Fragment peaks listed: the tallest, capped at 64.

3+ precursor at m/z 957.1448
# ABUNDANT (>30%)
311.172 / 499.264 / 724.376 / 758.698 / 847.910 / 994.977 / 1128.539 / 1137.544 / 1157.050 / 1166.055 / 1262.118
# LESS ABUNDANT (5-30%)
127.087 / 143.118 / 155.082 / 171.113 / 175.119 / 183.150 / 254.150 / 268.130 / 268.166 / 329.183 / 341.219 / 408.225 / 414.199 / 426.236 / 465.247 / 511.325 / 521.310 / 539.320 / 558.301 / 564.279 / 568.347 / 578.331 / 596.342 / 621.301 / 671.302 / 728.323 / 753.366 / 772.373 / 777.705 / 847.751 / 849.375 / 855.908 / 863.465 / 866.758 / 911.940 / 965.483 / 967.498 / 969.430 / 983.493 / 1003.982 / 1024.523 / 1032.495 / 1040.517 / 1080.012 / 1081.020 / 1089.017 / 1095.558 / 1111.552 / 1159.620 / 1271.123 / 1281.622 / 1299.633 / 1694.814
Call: no confident match

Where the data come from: Large felid subfossils from the Japanese Archipelago, long assumed to be tigers, were examined by ancient DNA, palaeoproteomics and radiocarbon dating to resolve their identity. Palaeoproteomics checked ancient bone peptides for lion- or tiger-diagnostic variants, using reference proteomes generated from bones of a modern museum lion and tiger; these runs are the modern reference specimens. Sample conditions: organism: Panthera leo; material: bone; setting: modern museum specimen; extract: ammonium bicarbonate extraction, trypsin digestion. Peptides were generated by digestion with trypsin. The instrument was Orbitrap Exploris 480, and the fragmentation method was HCD.